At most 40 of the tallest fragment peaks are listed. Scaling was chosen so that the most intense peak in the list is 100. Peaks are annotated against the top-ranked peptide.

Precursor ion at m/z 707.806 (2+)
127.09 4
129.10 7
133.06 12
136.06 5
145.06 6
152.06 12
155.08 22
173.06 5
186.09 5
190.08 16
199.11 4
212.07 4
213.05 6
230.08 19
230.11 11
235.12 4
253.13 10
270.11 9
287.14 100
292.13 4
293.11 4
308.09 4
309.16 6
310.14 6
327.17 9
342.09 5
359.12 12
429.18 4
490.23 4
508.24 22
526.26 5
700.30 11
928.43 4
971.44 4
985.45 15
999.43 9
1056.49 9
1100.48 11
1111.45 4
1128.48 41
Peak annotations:
mz,ion
127.09,int(PG-CO)
133.06,y1
155.08,int(PG)
173.06,y2-NH3
186.09,int(AGG)
190.08,y2
212.07,b2-H2O
213.05,b2-NH3
230.08,b2
270.11,y3-NH3
287.14,y3
342.09,b3-NH3
359.12,b3
429.18,int(PAME)
700.30,b7
928.43,y9
971.44,a10
985.45,y10
999.43,b10
1056.49,y11
1100.48,a11
1111.45,b11-NH3
1128.48,b11
Best candidate: DNEAGGRPAMEPGN
Probability correct: 99%
Close rivals: none found
PTMs: none; Formula: C55H87N19O23S; Explained intensity: 73%; Cleavages seen: 9 of 13; From protein: Heterogeneous nuclear ribonucleoprotein U (Hnrnpu, Q8VEK3); Residues: 43-56; Taxon: Mus musculus; Order not shown by the fragments: D1-N2, G6-R7, P8-M10

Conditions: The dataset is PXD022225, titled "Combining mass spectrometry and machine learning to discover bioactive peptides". The sample is from Mus musculus. Peptidome map of seven metabolically active mouse tissues (liver, muscle, ileum, brain, pancreas, epididymal and subcutaneous fat) from four diabetes-research mouse groups: leptin receptor-deficient db/db versus db/+ on C57BL/KS, and C57BL/6J on low-fat versus high-fat diet, with 12 animals per group. The data were used to train a machine learning model that ranks candidate bioactive peptides, some of which were then tested for function. Heat-stabilized tissue extracted with 0.5% acetic acid or 6 M urea, 10 kDa MWCO filtration, C8 StageTips, no reduction/alkylation; nano-LC C18 160 min gradient on Q Exactive/QE HF, top6 HCD DDA. The peptides under study were measured in the absence of a protease digestion step. How were the ions fragmented? By HCD.